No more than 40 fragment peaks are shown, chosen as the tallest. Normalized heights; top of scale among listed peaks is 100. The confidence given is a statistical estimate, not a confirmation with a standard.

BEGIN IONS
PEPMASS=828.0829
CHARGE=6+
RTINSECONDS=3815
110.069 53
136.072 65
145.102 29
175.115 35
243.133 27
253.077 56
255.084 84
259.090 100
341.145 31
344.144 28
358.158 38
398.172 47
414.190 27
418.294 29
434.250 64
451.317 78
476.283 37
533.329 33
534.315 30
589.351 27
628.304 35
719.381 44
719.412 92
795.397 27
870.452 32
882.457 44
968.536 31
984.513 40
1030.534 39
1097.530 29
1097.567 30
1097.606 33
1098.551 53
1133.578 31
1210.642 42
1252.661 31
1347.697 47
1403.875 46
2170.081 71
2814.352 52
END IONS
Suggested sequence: (+304.21)-EVADYLGTVHHEFHFTPQDGIDAIEDVIYHIESYELTTVR (confidence 90%)
PTMs: an iTRAQ 8-plex tag on the N-terminus
Formula: C218[13C]7H332N55[15N]O71
Theoretical neutral mass: 4962.4295 Da
Bond coverage: 10 of 39
From protein: Asparagine synthetase [glutamine-hydrolyzing] (Ahy_A01g004355, A0A445EVW0)
Organism: Arachis hypogaea
Neutral mass: 4962.454 Da
Residues whose order the peaks leave open: A3-D4, L6-V9, H10-I21, D22-Y29, E32-L36, T37-R40
Annotation:
m/z 476.283: y4
m/z 1097.530: y9
m/z 1210.642: y10
m/z 1347.697: y11
m/z 1133.578: y19²⁺
m/z 434.250: b1
m/z 533.329: b2
m/z 719.381: b4
m/z 882.457: b5
m/z 1252.661: b9
m/z 2170.081: b16-H2O
m/z 341.145: internal PQD
m/z 344.144: internal EDV
m/z 110.069: imm. H

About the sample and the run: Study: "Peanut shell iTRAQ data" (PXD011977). Sample origin: Arachis hypogaea. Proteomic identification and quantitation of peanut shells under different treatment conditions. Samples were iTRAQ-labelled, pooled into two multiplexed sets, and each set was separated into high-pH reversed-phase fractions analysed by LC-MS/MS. Sample conditions: run type: fraction series; material: shell; extract: high-pH reversed-phase peptide fraction; itraq channels: mixed treatment conditions. Proteolytic enzyme: trypsin. The instrument in this experiment was TripleTOF 5600.